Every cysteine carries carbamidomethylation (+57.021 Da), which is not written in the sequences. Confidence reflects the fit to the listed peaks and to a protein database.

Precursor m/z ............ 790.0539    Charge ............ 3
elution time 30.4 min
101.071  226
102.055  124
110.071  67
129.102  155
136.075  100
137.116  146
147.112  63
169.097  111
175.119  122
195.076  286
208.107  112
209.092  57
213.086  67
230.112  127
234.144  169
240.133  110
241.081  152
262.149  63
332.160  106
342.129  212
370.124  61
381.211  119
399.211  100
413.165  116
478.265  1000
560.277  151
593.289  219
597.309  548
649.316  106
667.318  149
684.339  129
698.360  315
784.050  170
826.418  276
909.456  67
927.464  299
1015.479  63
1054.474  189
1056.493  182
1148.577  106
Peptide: QPISCVKEEIQETQTPTHSR (prob. 99%)
Modifications: only the fixed ones
Precursor error: -3.8 ppm
Backbone bonds with an ion: 10 of 19
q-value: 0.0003
Species: Homo sapiens
Neutral mass: 2367.140 Da
Residues the ladder does not order: Q1-I3, S4-E9, I10-Q11, P16-T17
Explained peaks: y5 = 597.31 | y6 = 698.36 | y8 = 927.46 | y7 = 826.42 | a1 = 101.07 | b9-NH3 = 1054.47 | y9 = 1056.49 | precursor-H2O 3+ = 784.05 | b6-H2O = 667.32 | internal TQ = 230.11 | immonium E = 102.06 | y1 = 175.12 | b2-H2O = 208.11 | y11 2+ = 649.32 | y3 = 399.21 | immonium H = 110.07 | y8-H2O = 909.46 | y17 2+ = 1015.48 | y2 = 262.15 | b2-NH3 = 209.09

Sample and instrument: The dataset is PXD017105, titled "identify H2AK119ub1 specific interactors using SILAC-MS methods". The analysed material came from Homo sapiens. Conditions of this sample: strain: HEK293T; material: nuclear extract pull-down; extract: mononucleosome pull-down, in-gel digest; bait: H2AK119ub1 mononucleosome and unmodified H2A mononucleosome mixed. Enzymatic digestion was performed using trypsin. Mass spectrometer: Q Exactive. Fragmentation method: HCD.